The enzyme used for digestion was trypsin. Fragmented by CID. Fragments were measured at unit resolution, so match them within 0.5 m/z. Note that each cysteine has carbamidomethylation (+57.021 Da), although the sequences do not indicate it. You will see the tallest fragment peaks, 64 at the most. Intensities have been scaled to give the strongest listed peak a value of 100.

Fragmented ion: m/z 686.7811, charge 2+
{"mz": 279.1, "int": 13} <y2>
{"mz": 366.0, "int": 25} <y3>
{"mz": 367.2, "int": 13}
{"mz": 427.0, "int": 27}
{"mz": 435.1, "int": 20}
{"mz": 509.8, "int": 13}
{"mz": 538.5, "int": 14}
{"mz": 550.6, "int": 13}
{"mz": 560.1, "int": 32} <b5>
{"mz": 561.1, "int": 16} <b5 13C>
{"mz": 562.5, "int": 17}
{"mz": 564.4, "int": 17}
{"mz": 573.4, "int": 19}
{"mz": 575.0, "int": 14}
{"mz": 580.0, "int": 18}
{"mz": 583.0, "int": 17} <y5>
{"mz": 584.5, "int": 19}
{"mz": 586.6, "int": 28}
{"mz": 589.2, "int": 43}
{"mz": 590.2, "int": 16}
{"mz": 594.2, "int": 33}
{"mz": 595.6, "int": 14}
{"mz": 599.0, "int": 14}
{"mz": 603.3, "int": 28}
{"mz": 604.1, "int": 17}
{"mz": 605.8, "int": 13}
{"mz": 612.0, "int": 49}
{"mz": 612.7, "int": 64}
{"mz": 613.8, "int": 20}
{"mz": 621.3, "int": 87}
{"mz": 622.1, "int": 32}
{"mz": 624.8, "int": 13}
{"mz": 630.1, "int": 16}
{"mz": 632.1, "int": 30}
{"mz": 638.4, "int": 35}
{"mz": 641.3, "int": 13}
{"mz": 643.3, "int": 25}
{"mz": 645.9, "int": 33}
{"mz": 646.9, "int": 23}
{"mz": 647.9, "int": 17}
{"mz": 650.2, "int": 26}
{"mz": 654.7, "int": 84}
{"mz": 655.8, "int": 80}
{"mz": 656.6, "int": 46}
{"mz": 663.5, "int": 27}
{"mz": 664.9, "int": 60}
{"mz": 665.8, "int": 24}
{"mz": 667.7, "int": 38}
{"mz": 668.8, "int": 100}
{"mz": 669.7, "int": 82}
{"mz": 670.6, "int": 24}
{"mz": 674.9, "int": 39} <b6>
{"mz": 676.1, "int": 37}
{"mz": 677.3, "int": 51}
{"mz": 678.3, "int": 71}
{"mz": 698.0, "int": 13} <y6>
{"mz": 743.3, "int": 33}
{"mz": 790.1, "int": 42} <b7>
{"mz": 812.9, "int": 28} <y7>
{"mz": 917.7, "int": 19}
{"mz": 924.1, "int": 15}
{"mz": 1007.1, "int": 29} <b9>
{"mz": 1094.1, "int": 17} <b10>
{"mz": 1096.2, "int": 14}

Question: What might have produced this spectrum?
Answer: KCGTLDDGCSM(ox)I
Confidence: confident, 98%

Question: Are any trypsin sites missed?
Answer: 1 in total, after K1.

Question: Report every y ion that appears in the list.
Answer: y2, y3, y5, y6 and y7.

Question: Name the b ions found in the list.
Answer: b5, b6, b7, b9 and b10.

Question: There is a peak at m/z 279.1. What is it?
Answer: The signal at m/z 279.1 is annotated y2: the last 2 residues (MI), charge 1+.